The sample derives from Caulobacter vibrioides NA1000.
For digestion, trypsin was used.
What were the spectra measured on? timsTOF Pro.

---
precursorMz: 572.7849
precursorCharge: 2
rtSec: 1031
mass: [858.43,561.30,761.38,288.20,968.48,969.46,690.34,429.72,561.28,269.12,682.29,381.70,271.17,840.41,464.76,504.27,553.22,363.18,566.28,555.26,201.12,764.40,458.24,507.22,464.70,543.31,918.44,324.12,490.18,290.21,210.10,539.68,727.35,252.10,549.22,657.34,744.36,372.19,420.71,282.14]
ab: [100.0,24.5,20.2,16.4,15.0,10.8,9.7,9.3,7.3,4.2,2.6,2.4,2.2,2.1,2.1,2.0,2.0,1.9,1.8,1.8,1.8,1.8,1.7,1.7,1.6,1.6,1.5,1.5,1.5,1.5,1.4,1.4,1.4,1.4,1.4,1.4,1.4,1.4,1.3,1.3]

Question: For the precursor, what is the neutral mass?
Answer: The neutral mass is 1143.555 Da, from (m/z − 1.00728) × 2.

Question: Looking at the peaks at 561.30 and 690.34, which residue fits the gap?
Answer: Measured gap 129.04 versus residue mass 129.04: a match to glutamate (E).

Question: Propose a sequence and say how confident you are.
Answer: ASQPAEGTDLR
Conf.: 99%
Runners-up: n/a

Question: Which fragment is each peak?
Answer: 269.12 -> b3-H2O, 271.17 -> y2-NH3, 288.20 -> y2, 372.19 -> y7-H2O(2+), 420.71 -> y8-H2O(2+), 429.72 -> y8(2+), 504.27 -> y4, 561.30 -> y5, 690.34 -> y6, 744.36 -> y7-NH3, 761.38 -> y7, 840.41 -> y8-H2O, 858.43 -> y8, 968.48 -> y9-H2O, 969.46 -> y9-NH3

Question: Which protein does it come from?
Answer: 5'-nucleotidase SurE (surE, B8GX52), residues 214 to 224.

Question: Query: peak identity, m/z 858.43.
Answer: The peak at m/z 858.43 comes from y8, that is, the last 8 residues (PAEGTDLR), charge 1+.